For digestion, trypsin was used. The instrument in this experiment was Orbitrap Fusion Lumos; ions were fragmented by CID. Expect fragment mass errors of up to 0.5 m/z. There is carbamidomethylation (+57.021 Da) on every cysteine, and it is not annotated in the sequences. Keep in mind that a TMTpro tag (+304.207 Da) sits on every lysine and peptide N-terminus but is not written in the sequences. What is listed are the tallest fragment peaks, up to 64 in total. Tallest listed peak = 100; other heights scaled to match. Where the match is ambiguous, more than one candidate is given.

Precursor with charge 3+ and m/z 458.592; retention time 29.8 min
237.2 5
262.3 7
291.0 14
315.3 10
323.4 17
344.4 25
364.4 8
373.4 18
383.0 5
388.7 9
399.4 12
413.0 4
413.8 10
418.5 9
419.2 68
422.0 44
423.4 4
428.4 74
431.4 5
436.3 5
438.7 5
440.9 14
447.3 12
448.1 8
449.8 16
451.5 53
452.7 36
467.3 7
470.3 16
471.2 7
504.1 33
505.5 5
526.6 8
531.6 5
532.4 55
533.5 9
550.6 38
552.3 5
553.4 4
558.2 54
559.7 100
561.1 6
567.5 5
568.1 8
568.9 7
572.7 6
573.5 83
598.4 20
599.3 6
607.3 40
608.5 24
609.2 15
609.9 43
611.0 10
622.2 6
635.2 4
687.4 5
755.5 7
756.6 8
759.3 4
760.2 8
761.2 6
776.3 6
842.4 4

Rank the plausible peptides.
- NIPFQAHSR [confident]

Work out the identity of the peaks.
262.3 y2, 364.4 y6-H2O++, 373.4 y6++, 388.7 b4++, 399.4 y3, 419.2 b1, 422.0 y7++, 470.3 y4, 532.4 b2, 533.5 b2 M+1, 598.4 y5, 599.3 y5 M+1, 842.4 y7